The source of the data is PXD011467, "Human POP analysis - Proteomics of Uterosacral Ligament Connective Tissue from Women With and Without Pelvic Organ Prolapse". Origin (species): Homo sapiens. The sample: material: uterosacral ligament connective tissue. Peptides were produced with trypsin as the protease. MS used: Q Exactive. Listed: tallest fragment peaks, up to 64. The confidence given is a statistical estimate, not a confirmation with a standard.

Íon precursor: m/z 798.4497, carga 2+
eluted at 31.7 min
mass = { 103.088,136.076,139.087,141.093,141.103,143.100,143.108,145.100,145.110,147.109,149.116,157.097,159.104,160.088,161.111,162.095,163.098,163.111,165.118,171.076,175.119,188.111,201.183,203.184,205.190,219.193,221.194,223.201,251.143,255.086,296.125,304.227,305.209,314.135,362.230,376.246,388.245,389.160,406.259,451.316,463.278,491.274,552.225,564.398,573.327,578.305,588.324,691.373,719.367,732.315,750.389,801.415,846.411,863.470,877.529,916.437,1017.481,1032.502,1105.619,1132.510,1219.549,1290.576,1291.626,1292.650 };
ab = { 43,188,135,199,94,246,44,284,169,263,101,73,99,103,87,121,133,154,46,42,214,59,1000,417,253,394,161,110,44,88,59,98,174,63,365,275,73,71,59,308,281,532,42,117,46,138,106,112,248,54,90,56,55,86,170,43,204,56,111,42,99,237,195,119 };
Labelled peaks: 451.316 y1, 564.398 y2, 877.529 y5, 1105.619 y7, 362.230 b1, 491.274 b2, 588.324 b3, 719.367 b4, 1032.502 b7, 463.278 a2, 691.373 a4, 296.125 int PSE-H2O, 314.135 int PSE, 305.209 whole tag
Possible sequences:
1. (itraq8)-GEPMPSELK(itraq8) - 99%
PTMs: an iTRAQ 8-plex tag on the N-terminus and an iTRAQ 8-plex tag on K9
Molecular formula: C56[13C]14H118N16[15N]2O21S
Monoisotopic mass: 1594.8850 Da
Share of listed intensity explained: 27%
Backbone bonds with an ion: 6 of 8
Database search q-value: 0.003
Protein: Glyoxylate reductase/hydroxypyruvate reductase (GRHPR, Q9UBQ7)
Taxon: Homo sapiens
Observed mass: 1594.885 Da
Order taken from the database: P5-E7